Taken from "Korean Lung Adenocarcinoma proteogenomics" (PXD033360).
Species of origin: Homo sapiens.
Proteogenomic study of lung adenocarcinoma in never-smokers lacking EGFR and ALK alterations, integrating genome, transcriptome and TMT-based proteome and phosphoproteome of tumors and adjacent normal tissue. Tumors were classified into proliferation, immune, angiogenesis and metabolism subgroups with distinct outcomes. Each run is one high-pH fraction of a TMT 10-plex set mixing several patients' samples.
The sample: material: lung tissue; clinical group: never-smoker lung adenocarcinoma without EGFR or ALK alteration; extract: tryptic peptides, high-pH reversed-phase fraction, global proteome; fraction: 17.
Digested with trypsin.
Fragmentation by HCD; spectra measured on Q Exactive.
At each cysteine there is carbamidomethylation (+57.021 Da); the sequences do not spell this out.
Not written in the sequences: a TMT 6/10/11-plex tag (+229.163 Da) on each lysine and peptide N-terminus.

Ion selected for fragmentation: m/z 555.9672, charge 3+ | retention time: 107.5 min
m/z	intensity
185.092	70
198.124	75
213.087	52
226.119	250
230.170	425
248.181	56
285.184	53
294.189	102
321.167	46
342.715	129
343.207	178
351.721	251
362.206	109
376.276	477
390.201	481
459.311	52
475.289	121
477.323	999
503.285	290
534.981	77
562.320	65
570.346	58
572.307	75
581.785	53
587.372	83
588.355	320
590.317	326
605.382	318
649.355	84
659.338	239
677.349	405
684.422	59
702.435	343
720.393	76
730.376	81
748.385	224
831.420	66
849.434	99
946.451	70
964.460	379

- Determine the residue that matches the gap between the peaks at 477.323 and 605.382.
  Measured gap 128.059 versus residue mass 128.059: a match to glutamine (Q).

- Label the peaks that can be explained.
  m/z 376.28: y1 +K
m/z 477.32: y2 +T
m/z 605.38: y3 +Q
m/z 702.44: y4 +P
m/z 351.72: y4²⁺
m/z 390.20: b1 +C
m/z 503.29: b2 +L
m/z 590.32: b3 +S
m/z 677.35: b4 +S
m/z 748.39: b5 +A
m/z 849.43: b6 +T
m/z 964.46: b7 +D
m/z 459.31: y2-H2O
m/z 587.37: y3-H2O
m/z 588.36: y3-NH3
m/z 294.19: y3-H2O²⁺
m/z 684.42: y4-H2O
m/z 342.72: y4-H2O²⁺
m/z 343.21: y4-NH3²⁺
m/z 572.31: b3-H2O
m/z 659.34: b4-H2O
m/z 730.38: b5-H2O
m/z 831.42: b6-H2O
m/z 946.45: b7-H2O
m/z 362.21: a1
m/z 475.29: a2
m/z 562.32: a3
m/z 649.36: a4
m/z 720.39: a5
m/z 185.09: internal DP-CO
m/z 198.12: internal PQ-CO
m/z 213.09: internal DP
m/z 226.12: internal PQ
m/z 230.17: cleaved tag

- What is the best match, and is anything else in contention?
  CLSSATDPQTK [0.99]

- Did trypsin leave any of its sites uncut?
  Missed sites: 0.

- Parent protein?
  Protein transport protein Sec31A (SEC31A, O94979), residues 1130 to 1140.